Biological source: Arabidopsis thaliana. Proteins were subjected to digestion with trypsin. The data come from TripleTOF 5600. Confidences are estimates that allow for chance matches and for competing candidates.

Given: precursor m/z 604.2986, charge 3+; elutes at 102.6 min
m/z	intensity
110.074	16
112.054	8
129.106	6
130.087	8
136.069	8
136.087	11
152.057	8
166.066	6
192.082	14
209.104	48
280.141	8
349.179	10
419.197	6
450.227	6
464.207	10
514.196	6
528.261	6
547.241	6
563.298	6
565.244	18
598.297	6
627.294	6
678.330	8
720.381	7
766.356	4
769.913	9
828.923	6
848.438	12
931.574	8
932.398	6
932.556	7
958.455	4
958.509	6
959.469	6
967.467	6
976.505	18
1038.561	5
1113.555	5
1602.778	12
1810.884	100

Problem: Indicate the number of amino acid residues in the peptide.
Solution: It has 17 residues.

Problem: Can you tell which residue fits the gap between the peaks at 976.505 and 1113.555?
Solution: Subtraction gives 137.050, which matches the residue mass of histidine (H) (137.059).

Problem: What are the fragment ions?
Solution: y5 (565.24) | y6 (678.33) | y8 (848.44) | y9 (976.51) | y10 (1113.56) | y15 (1602.78) | b2 (209.10) | b3 (280.14) | b6 (627.29) | y1-H2O (129.11) | y1-NH3 (130.09) | y5-H2O (547.24) | y9-NH3 (959.47) | b6-CH4SO (563.30) | parent-H2O(3+) (598.30) | parent (1810.88) | ASM[Oxidation]L internal (419.20) | imm H (110.07)

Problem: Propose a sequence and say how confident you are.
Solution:
#1 AHASM[Oxidation]LAHQGLITDSDK 99%

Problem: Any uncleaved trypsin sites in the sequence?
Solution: No missed sites.

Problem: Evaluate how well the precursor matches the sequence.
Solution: Theoretical m/z = 604.2966, thus error = +3.3 ppm.

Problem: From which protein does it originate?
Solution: Argininosuccinate lyase, chloroplastic (At5g10920, Q9LEU8), residues 96 to 112 (not unique: other genes encoding it, 2).